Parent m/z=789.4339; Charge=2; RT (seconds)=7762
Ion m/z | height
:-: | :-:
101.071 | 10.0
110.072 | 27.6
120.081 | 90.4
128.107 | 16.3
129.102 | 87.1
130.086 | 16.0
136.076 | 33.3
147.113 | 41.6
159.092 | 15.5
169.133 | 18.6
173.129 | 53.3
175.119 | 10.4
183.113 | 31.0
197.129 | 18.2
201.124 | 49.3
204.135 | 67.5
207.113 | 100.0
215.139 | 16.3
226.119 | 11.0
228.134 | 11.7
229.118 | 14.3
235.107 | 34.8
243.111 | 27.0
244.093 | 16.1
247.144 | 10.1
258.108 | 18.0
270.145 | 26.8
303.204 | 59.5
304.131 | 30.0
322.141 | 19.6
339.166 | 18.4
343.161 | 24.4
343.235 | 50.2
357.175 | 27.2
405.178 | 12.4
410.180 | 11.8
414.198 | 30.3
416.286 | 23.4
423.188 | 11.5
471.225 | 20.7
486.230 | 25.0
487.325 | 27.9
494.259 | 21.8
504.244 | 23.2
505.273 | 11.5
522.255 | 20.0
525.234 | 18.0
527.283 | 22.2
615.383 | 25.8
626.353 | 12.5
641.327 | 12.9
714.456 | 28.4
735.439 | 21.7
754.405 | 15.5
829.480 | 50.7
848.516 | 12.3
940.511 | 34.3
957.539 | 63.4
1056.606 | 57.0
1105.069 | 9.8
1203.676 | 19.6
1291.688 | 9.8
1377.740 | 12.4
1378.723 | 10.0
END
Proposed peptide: VTSSFVQDVQAIVGK
P(correct): 0.99
Monoisotopic mass: 1576.8461 Da; Precursor error: +4.5 ppm; Intensity explained: 72%; Bonds covered: 12 of 14; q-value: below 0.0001; Protein: Probable D-lactate dehydrogenase, mitochondrial (DPMN_171111, A0A9D4IDV7); Precursor neutral mass: 1576.853 Da; Residues whose order the peaks leave open: V1-T2
Labelled peaks: int. SF-CO 207.113 | imm. F 120.081 | y1-H2O 129.102 | y2 204.135 | y9 957.539 | y3 303.204 | y10 1056.606 | a2 173.129 | y8 829.480 | b2 201.124 | y1 147.113 | int. SF 235.107 | y9-NH3 940.511 | b2-H2O 183.113 | int. DVQA 414.198 | int. SSF-H2O 304.131 | y7 714.456 | y5 487.325 | b4-H2O 357.175 | b3-H2O 270.145 | y6 615.383 | int. VQD 343.161 | y4 416.286 | b5-H2O 504.244 | a5 494.259 | int. QDVQ 471.225 | b5 522.255 | int. SSF 322.141 | y11 1203.676 | int. QD 244.093 | y1-NH3 130.086 | y13 1377.740 | int. VQ 228.134 | int. TSSF 423.188 | int. FV 247.144 | imm. Q 101.071

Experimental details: The sample material stems from Dreissena rostriformis bugensis. Sample details: material: digestive gland. The peptides come from proteins digested with trypsin. Instrument = Q Exactive HF-X.